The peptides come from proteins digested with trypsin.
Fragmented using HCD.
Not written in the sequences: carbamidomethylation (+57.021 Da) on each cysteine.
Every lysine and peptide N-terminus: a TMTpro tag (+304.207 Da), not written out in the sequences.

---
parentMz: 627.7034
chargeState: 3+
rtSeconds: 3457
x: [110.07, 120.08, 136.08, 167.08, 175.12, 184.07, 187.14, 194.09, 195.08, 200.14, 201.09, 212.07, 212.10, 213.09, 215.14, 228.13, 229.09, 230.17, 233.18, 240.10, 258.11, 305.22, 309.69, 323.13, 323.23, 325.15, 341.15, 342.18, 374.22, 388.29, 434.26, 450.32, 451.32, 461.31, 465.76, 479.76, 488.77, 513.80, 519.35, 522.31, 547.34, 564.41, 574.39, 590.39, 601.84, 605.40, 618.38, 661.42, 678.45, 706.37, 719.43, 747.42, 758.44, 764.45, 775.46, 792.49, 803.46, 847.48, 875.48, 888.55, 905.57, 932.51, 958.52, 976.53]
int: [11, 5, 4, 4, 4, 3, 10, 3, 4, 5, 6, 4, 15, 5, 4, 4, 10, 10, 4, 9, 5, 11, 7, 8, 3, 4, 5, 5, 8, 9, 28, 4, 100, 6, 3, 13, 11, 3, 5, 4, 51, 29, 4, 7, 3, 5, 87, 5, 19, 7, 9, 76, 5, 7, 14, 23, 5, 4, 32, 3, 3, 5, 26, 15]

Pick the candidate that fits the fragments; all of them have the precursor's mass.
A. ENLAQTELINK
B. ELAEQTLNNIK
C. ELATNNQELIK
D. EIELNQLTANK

The peptide is ELAEQTLNNIK (B). Per candidate, the matched b and y ions number 3 for A, 11 for B, 6 for C and 3 for D.

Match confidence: near certain, 99%
Peak annotations:
* 187.14 = int(TL-28)
* 200.14 = int(LN-28)
* 201.09 = int(AE)
* 215.14 = int(TL)
* 228.13 = int(LN)
* 229.09 = int(NN)
* 240.10 = int(EQ-18)
* 258.11 = int(EQ)
* 305.22 = cleaved tag
* 342.18 = int(LNN)
* 434.26 = b(1)
* 451.32 = y(1)
* 519.35 = a(2)
* 547.34 = b(2)
* 564.41 = y(2)
* 590.39 = a(3)
* 618.38 = b(3)
* 661.42 = y(3)-17
* 678.45 = y(3)
* 719.43 = a(4)
* 747.42 = b(4)
* 775.46 = y(4)-17
* 792.49 = y(4)
* 847.48 = a(5)
* 875.48 = b(5)
* 888.55 = y(5)-17
* 905.57 = y(5)
* 958.52 = b(6)-18
* 976.53 = b(6)